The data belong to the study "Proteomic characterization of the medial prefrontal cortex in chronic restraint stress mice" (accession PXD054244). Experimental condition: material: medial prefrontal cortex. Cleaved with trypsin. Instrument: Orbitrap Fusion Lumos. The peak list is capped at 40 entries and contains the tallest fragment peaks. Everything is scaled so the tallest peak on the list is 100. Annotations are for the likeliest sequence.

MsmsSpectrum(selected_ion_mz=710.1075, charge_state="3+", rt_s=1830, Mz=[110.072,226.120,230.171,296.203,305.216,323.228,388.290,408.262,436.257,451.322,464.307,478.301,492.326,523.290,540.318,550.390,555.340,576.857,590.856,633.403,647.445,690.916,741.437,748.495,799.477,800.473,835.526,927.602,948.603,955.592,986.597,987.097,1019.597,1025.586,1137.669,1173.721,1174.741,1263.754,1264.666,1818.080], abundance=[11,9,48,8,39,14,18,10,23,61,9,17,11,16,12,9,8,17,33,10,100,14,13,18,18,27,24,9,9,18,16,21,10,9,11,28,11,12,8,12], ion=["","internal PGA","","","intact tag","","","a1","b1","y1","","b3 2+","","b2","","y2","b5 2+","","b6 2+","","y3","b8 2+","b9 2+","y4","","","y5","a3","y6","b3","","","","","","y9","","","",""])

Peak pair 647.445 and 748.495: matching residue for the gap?
That is a gap of 101.050, so it matches threonine (T) (residue mass 101.048).

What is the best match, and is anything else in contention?
1) (+304.21)-MSK(+304.21)PGAISTPVK(+304.21) (confidence 99%)

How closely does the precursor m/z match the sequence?
Computed m/z 710.1042, giving +4.7 ppm error.

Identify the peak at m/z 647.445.
It is y3 at m/z 647.445: the last 3 residues (PVK), charge 1+.